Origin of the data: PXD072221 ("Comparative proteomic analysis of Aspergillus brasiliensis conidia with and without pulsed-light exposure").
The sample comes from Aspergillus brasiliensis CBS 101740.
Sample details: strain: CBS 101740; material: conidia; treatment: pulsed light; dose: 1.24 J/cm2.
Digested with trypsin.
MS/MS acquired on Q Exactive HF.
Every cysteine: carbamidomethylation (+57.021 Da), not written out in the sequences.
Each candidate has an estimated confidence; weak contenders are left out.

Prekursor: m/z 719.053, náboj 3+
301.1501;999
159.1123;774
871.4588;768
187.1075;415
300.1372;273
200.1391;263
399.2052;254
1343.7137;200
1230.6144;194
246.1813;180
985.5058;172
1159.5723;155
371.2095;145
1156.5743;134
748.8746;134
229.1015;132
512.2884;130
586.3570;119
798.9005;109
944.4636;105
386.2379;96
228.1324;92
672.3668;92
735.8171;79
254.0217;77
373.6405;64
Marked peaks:
y(2) 246.18
y(5) 586.36
y(8) 944.46
y(11) 1230.61
y(12) 1343.71
y(12) 2+ 672.37
y(16) 2+ 871.46
b(2) 187.11
b(3) 301.15
a(2) 159.11
NI-CO internal 200.14
NI internal 228.13
PM internal 229.10
PMA internal 300.14
PMAV internal 399.21
PMAVL internal 512.29
Potential peptides:
1) SVNIPMAVLASKDENPKDVK (prob. 90%)
Share of listed intensity explained: 81% | Bond coverage: 8 of 19 | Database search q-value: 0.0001 | Source protein: Dienelactone hydrolase domain-containing protein (ASPBRDRAFT_45203, A0A1L9UE08) | Protein's organism: Aspergillus brasiliensis | Precursor neutral mass: 2154.137 Da | Order not fixed by the main ion series: S1-V2, P5-V8, A10-K12, D13-N15, P16-D18, V19-K20